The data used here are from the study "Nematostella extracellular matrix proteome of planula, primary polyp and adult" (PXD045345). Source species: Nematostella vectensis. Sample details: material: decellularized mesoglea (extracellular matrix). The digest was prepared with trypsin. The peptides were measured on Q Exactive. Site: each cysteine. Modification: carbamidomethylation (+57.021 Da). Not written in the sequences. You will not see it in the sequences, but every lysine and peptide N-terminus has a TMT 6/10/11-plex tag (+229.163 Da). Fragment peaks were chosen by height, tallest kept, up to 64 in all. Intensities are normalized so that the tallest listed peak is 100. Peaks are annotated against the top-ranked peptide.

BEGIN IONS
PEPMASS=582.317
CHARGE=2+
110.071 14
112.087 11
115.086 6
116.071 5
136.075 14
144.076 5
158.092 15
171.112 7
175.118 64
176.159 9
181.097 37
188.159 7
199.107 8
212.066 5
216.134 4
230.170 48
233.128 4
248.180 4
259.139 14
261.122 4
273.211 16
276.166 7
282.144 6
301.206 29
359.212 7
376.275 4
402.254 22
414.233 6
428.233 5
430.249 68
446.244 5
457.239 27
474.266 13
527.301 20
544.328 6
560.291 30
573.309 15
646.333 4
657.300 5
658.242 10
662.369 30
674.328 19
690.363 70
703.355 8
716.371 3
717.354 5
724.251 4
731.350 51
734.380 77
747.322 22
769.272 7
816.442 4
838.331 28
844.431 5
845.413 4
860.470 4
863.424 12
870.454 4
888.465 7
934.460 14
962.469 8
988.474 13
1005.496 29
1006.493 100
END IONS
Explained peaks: {"y1 +R": 175.118, "y2 +T": 276.166, "y4 +PT": 474.266, "y6 +PY": 734.380, "y7 +E": 863.424, "b1 +A": 301.206, "b2 +E": 430.249, "b3 +P": 527.301, "b4 +Y": 690.363, "b6 +PT": 888.465, "y1-NH3": 158.092, "y2-NH3": 259.139, "y4-NH3": 457.239, "y6-H2O": 716.371, "y6-NH3": 717.354, "y7-H2O": 845.413, "b6-H2O": 870.454, "a1": 273.211, "a2": 402.254, "a4": 662.369, "a6": 860.470, "parent-H2O++": 573.309, "int PT-CO": 171.112, "int PT-H2O": 181.097, "int PT": 199.107, "int PY-CO": 233.128, "int PY": 261.122, "imm R-NH3": 112.087, "imm Y": 136.075, "tag ion": 230.170}
Ranking:
#1 AEPYPTTR [almost certain]
Mods: only the fixed ones | Chemical formula: C49[13C]4H83N12[15N]O16 | Share of listed intensity explained: 59% | Backbone bonds with an ion: 6 of 7 | Protein match: Uncharacterized protein (NEMVEDRAFT_v1g189134, A7SF49) | Species: Nematostella vectensis